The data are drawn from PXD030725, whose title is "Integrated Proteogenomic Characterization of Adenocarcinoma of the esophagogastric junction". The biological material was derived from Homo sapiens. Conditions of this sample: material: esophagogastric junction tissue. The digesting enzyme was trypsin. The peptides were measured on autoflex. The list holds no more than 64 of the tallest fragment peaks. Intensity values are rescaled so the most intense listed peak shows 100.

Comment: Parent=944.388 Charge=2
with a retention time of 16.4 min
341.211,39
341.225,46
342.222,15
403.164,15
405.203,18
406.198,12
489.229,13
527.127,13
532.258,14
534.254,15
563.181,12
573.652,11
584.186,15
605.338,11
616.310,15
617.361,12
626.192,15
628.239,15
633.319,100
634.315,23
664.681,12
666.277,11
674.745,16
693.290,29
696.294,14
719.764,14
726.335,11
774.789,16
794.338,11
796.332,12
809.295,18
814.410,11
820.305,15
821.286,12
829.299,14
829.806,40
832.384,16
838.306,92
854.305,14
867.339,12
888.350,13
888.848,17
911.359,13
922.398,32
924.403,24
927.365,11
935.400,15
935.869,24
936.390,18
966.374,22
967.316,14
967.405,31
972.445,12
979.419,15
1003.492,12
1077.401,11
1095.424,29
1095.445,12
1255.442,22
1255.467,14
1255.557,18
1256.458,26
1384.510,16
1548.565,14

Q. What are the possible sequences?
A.
1. IVQYEC(+57.02)EGDTC(+57.02)QEEK, very high

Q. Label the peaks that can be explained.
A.
  341.225 b3
  405.203 y3
  628.239 y10^2
  633.319 b5
  693.290 y5
  794.338 y6
  829.299 y13-H2O^2
  829.806 y13-NH3^2
  838.306 y13^2
  922.398 b7
  935.400 parent-H2O^2
  935.869 parent-NH3^2
  966.374 y8
  979.419 b8
  1077.401 b9-NH3
  1095.424 y9
  1255.467 y10
  1384.510 y11

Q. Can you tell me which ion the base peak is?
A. m/z 633.319 is labelled b5, which refers to the first 5 residues (IVQYE), charge 1+.

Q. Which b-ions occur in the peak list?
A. b3, b5, b7 and b8.

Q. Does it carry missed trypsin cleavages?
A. The peptide contains none.

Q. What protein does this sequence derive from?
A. BRCA1-associated protein (BRAP, Q7Z569), residues 386 to 400.